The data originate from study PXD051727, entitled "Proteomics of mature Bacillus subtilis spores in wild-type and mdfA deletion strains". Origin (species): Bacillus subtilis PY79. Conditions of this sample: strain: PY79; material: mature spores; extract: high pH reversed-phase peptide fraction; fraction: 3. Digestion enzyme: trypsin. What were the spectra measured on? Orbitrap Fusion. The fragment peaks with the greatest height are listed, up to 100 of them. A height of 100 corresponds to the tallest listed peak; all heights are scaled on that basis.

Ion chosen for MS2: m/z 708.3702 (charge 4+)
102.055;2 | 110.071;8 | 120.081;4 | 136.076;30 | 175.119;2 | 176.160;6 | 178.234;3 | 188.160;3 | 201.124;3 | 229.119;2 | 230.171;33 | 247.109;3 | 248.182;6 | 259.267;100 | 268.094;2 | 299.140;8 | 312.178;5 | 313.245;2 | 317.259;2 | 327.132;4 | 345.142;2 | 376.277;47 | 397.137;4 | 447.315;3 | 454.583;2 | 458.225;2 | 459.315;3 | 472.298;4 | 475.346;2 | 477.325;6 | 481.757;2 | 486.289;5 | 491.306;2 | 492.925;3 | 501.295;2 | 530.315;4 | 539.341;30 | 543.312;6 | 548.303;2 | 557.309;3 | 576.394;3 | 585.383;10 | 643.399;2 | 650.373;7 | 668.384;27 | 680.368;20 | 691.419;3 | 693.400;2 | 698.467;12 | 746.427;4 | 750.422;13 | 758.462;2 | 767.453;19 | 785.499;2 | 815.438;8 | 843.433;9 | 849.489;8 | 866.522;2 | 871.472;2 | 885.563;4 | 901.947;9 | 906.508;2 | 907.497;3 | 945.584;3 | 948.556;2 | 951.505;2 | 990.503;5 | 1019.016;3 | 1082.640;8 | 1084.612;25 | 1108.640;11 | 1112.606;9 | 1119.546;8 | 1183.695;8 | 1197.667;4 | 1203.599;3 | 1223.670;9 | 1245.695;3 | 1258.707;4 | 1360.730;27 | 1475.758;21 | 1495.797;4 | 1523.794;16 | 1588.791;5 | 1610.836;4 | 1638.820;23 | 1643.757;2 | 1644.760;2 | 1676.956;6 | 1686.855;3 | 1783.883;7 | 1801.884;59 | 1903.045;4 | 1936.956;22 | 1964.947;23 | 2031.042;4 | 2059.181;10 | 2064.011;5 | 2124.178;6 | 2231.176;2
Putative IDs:
1) YYDHDK[+229.1629]K[+229.1629]DYDYVVEYK[+229.1629] (confidence 0.99)
Molecular formula: C124[13C]12H195N24[15N]3O38 | Calculated monoisotopic mass: 2829.4470 Da | Mass error: +1.7 ppm | Matched intensity: 42% | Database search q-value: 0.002 | Species: Bacillus subtilis | Observed mass: 2829.452 Da
Marked peaks:
376.277 y(1)
539.341 y(2)
668.384 y(3)
767.453 y(4)
866.522 y(5)
327.132 b(2)
1523.794 b(8)
1686.855 b(9)
1801.884 b(10)
1964.947 b(11)
2064.011 b(12)
650.373 y(3)-H2O
750.422 y(4)-NH3
849.489 y(5)-NH3
1783.883 b(10)-H2O
299.140 a(2)
1495.797 a(8)
1936.956 a(11)
945.584 internal DK[+229.1629]K[+229.1629]D
102.055 E immonium
110.071 H immonium
136.076 Y immonium
230.171 tag ion